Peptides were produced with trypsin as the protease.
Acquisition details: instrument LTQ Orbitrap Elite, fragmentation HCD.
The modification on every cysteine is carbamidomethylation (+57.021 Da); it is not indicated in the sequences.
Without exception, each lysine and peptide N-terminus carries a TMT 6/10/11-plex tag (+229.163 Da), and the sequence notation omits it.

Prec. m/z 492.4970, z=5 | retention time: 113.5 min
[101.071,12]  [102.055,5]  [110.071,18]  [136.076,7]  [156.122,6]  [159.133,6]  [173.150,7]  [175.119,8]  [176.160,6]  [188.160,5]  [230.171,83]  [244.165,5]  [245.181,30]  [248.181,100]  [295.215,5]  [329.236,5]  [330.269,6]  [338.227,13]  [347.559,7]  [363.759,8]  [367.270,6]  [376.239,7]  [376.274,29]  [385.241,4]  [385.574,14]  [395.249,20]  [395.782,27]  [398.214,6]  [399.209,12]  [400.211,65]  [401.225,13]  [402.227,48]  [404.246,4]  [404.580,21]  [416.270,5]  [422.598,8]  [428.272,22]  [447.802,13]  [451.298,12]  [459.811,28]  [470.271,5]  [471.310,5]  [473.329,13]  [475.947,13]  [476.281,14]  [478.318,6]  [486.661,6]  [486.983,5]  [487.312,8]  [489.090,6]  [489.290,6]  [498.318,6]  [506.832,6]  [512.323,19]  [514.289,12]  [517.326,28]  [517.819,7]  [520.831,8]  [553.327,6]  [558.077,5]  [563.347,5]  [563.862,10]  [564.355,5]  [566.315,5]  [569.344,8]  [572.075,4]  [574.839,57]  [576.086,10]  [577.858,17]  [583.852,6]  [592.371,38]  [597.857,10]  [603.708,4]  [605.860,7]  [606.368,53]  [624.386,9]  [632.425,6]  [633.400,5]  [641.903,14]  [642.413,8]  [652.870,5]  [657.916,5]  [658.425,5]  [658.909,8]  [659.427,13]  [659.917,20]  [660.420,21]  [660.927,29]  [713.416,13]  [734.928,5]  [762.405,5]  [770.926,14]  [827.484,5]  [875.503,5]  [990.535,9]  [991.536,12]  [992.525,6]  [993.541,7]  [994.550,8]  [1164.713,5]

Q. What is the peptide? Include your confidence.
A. KRPAENGVDDQGKK [99%]

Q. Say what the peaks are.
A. 101.071 -> Imm-Q; 102.055 -> Imm-E; 230.171 -> whole tag; 245.181 -> y_2+++; 347.559 -> b_5+++; 363.759 -> b_2-NH3++; 367.270 -> y_2++; 376.274 -> y_1; 385.574 -> b_6+++; 395.782 -> y_3++; 404.580 -> b_7+++; 447.802 -> b_4-NH3++; 451.298 -> y_4-NH3++; 459.811 -> y_4++; 475.947 -> b_9+++; 476.281 -> b_9+++ M+1; 489.090 -> precursor-NH3^5; 489.290 -> precursor-NH3^5 M+1; 512.323 -> b_5-NH3++; 514.289 -> b_10+++; 517.326 -> y_5++; 520.831 -> b_5++; 569.344 -> b_6-NH3++; 574.839 -> y_6++; 577.858 -> b_6++; 597.857 -> b_7-NH3++; 606.368 -> b_7++; 713.416 -> b_9++; 770.926 -> b_10++

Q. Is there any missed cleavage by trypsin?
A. n = 2; after K1 and K13.

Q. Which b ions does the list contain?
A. b5, b6, b7, b9 and b10.

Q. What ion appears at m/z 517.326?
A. At m/z 517.326 the ion is y_5++, which denotes the last 5 residues (DQGKK), charge 2+.

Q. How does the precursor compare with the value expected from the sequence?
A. m/z (calc) = 492.4968; error = +0.5 ppm.